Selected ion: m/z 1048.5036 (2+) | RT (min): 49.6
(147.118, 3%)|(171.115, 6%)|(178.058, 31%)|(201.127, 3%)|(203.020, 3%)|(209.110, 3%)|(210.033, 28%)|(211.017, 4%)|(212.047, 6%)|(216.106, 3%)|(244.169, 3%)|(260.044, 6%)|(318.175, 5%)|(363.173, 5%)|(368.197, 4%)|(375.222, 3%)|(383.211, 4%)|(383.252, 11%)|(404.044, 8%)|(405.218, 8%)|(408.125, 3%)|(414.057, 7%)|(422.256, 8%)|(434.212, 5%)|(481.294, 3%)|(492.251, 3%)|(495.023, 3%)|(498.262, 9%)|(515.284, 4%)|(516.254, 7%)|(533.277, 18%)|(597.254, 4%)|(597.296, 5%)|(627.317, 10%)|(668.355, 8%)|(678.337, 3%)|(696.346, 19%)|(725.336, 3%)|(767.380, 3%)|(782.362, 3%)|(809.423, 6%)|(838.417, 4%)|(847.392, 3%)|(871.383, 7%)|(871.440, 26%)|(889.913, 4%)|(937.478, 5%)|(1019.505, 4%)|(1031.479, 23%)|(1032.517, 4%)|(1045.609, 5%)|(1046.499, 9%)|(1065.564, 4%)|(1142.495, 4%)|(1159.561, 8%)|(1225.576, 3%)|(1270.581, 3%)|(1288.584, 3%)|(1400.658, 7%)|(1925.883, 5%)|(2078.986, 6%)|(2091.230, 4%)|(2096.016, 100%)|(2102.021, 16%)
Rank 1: VAFSQYLQQC[+57.0215]PFEDHVK [high, 99%]
Modified residues: carbamidomethylation on C10; Share of listed intensity explained: 61%; Backbone bonds with an ion: 13 of 16; From protein: Albumin (ALB, P49822); Protein positions: 49-65; Precursor neutral mass: 2094.993 Da; Cleavage: one end was not made by the enzyme; Order taken from the database: V1-A2, P11-F12, H15-V16
Marked peaks:
147.118  y1
171.115  b2
318.175  b3
363.173  int FSQ
383.252  y3
405.218  b4
434.212  int AFSQ
492.251  int SQYL
498.262  y4
515.284  b5-H2O
516.254  y8^2
533.277  b5
627.317  y5
668.355  a6
678.337  b6-H2O
696.346  b6
725.336  int PFEDHV
782.362  y12^2
809.423  b7
871.440  y7
889.913  y14^2
937.478  b8
1031.479  y8
1065.564  b9
1142.495  y9-NH3
1159.561  y9
1225.576  b10
1270.581  y10-NH3
1400.658  y11
1925.883  y15
2096.016  prec

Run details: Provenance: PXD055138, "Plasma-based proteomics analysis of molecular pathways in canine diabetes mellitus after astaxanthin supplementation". Sample species: Canis lupus familiaris. Experimental condition: material: blood plasma (pooled within group); health: diabetes mellitus; time: day 0; method: nano-LC C18, positive mode, Q-TOF compact, label-free. Protein digestion was performed with trypsin.